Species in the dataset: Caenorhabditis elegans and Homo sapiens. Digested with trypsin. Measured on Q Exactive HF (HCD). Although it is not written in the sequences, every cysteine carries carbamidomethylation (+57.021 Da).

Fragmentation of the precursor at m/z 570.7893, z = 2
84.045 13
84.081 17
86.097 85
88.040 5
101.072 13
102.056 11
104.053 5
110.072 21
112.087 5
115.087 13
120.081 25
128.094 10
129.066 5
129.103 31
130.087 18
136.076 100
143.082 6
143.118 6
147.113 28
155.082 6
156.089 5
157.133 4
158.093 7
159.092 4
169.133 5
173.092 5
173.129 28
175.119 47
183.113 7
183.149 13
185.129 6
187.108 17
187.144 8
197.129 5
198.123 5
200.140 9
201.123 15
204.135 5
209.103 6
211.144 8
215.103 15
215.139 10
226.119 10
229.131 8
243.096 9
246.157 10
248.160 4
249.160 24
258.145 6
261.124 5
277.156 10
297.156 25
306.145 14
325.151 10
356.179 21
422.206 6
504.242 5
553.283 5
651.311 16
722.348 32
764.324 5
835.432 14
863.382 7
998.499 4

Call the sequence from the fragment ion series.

The precursor m/z of 570.7893 at charge 2+ translates to a neutral mass of 1139.564 Da.

y-ion ladder, read starting at the C-terminus, from H2O plus a proton (19.018):
y1 175.119: +156.101 = R
y2 246.157: +71.038 = A
y4 504.242: +258.085 = a gap consistent with E + E
y5 651.311: +147.069 = F
y6 722.348: +71.037 = A
y7 835.432: +113.084 = L/I
y8 998.499: +163.067 = Y
Gap from the last y ion to MH+: 142.07 = a gap consistent with A + A

b ladder (N-terminus first), start = proton (1.007):
b2 143.082: +142.075 = a gap consistent with A + A
b3 306.145: +163.063 = Y

The steps fix {142.075}YLAF{258.085}AR, where a mass stands for residues that they leave open. Read L as L or I.

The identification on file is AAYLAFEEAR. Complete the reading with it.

The gap of 142.075 is AA, calculated 142.074.
The gap of 258.085 is EE, calculated 258.085.
The peptide's calculated mass is 1139.561 Da.

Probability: 99%
Fragment assignments:
84.05  E-18 immonium
86.10  L/I immonium
102.06  E immonium
112.09  R-17 immonium
115.09  a2
120.08  F immonium
136.08  Y immonium
143.08  b2
157.13  internal LA-28
158.09  y1-17
175.12  y1
185.13  internal LA
229.13  y2-17
246.16  y2
249.16  internal YL-28
277.16  internal YL
306.15  b3
504.24  y4
651.31  y5
722.35  y6
835.43  y7
998.50  y8